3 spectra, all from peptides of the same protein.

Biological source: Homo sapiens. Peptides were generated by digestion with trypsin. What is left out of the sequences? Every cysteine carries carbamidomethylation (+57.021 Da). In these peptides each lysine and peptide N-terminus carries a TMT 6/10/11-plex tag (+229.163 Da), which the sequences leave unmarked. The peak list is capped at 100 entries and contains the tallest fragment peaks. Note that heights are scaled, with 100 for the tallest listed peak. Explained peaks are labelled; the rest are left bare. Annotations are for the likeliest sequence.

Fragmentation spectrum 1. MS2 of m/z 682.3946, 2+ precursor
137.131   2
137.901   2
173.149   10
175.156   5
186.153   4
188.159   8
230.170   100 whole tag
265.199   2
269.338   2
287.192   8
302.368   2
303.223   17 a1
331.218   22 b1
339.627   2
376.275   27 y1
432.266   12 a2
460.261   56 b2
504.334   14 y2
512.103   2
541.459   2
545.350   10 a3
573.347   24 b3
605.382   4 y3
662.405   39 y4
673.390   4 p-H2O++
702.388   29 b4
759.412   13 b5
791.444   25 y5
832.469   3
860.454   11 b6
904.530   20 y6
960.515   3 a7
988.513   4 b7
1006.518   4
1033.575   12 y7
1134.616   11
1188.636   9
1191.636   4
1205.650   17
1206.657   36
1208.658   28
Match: TEIEGTQK, 99%

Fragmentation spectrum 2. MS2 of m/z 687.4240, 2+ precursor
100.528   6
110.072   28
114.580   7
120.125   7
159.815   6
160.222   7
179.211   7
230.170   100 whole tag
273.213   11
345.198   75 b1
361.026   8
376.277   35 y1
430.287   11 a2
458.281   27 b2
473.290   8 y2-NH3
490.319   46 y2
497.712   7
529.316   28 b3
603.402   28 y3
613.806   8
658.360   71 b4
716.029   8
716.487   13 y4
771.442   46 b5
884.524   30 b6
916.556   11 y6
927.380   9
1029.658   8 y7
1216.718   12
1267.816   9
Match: DLAELINK, 99%

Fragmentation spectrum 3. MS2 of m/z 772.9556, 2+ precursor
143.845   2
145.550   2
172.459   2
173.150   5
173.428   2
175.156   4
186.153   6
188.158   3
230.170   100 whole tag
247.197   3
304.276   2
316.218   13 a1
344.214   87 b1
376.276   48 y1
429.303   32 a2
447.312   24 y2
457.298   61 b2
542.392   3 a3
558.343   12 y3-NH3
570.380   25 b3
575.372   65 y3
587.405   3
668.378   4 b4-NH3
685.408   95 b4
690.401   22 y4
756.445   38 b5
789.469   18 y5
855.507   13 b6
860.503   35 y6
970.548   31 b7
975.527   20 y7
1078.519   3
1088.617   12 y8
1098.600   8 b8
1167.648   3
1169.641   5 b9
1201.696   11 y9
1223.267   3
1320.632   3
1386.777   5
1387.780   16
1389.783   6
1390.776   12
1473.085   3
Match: NLLDAVDQAK, 99%

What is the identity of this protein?
Protein-tyrosine kinase 2-beta (PTK2B, Q14289).

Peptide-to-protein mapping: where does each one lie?
TEIEGTQK (937-944), DLAELINK (949-956), NLLDAVDQAK (989-998).

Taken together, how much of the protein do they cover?
Residues covered: 26; residues in the protein: 1009; coverage: 3%.